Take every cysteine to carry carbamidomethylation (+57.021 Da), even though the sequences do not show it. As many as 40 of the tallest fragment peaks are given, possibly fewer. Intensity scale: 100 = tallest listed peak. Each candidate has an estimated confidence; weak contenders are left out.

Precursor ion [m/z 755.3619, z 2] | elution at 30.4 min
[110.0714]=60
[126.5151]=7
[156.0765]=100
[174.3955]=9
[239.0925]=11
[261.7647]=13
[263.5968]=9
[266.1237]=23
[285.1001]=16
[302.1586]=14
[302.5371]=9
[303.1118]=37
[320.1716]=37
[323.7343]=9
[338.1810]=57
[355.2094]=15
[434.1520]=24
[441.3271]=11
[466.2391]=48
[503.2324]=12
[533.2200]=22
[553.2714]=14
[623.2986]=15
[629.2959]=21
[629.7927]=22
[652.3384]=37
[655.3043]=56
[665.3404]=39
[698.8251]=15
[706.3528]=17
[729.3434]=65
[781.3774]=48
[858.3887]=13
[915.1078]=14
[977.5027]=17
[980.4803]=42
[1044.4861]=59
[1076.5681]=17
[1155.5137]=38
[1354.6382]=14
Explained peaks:
156.0765 y1
303.1118 y2
434.1520 y3
533.2200 y4
729.3434 y6
858.3887 y7
1044.4861 y9
655.3043 y11^2+
698.8251 y12^2+
338.1810 b3
466.2391 b4
553.2714 b5
652.3384 b6
781.3774 b7
977.5027 b9
1076.5681 b10
1354.6382 b12
285.1001 y2-18
665.3404 y6-64
980.4803 y9-64
1155.5137 y10-17
320.1716 b3-18
266.1237 internal HQ
110.0714 immonium H
Possible identities:
- ISHQSVEPVVMM(ox)H [98%]
Modified residues: oxidation on M12
Formula: C64H104N18O20S2
Backbone bonds with an ion: 11 of 12
Protein match: Large proline-rich protein BAG6 (BAG6, P46379)
Residues: 446-458
Taxon: Homo sapiens
Residues whose order the peaks leave open: P8-V9

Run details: Organism of origin: Homo sapiens. Spectra were acquired by HCD fragmentation.